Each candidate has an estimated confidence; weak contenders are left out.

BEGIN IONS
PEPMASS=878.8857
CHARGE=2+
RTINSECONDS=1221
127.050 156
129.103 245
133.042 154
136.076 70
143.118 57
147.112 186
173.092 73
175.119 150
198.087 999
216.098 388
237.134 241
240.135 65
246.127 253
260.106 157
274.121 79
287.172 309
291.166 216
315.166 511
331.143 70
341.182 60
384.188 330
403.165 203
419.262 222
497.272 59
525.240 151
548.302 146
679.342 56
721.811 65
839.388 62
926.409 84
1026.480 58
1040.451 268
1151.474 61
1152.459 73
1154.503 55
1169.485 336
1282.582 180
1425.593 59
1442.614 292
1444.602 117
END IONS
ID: [Carbamyl]-TAVC[Carbamidomethyl]IENSC[Carbamidomethyl]MEKGSK
How sure: high
PTMs: carbamylation on the N-terminus, carbamidomethylation on C4 and carbamidomethylation on C9
Theoretical neutral mass: 1755.7590 Da
Backbone bonds with an ion: 12 of 14
Taxon: Homo sapiens
Order not shown by the fragments: T1-A2, G13-S14
Fragment matches: 129.103: y1-H2O, 133.042: imm. C(cam), 147.112: y1, 198.087: b2-H2O, 216.098: b2, 246.127: internal-C[Carbamidomethyl]I-CO, 260.106: internal-VC[Carbamidomethyl], 274.121: internal-C[Carbamidomethyl]I, 287.172: a3, 291.166: y3, 315.166: b3, 331.143: internal-AVC[Carbamidomethyl], 403.165: internal-C[Carbamidomethyl]IE, 419.262: y4, 548.302: y5, 679.342: y6, 721.811: y12^2, 839.388: y7, 926.409: y8, 1040.451: y9, 1151.474: y10-H2O, 1152.459: y10-NH3, 1169.485: y10, 1282.582: y11, 1425.593: y12-NH3, 1442.614: y12

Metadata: The sample was sourced from Homo sapiens. The sample: material: lung tissue; clinical group: lung squamous cell carcinoma tumor; method: label-free LC-MS/MS, Q Exactive, basic reversed-phase fractionation; fraction: bRPLC fraction 03. Proteolysis: trypsin. Ions fragmented via HCD.